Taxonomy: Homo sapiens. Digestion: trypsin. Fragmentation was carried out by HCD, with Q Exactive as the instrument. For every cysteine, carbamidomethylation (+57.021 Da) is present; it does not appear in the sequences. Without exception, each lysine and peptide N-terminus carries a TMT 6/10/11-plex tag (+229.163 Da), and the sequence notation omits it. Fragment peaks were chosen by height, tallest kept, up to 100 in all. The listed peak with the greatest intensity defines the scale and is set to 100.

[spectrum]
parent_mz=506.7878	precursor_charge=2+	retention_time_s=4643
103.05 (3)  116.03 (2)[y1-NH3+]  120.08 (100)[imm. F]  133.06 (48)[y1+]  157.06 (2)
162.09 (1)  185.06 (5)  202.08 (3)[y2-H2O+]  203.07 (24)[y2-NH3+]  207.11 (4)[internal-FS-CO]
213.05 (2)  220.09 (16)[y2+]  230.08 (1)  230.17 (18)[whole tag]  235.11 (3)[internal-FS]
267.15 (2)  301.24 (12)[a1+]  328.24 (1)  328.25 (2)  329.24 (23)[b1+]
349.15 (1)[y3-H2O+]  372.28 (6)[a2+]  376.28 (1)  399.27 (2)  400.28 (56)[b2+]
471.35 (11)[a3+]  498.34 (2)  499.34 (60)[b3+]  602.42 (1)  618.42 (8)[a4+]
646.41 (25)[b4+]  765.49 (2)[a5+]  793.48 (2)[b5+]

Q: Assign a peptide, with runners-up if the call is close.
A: VAVFFSN
Certainty: confident

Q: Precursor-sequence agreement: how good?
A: m/z calculated: 506.7869. Resulting error: +1.8 ppm.

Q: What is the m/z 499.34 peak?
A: m/z 499.34 is identified as b3+, representing the first 3 residues (VAV), charge 1+.

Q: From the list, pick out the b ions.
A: b1, b2, b3, b4 and b5.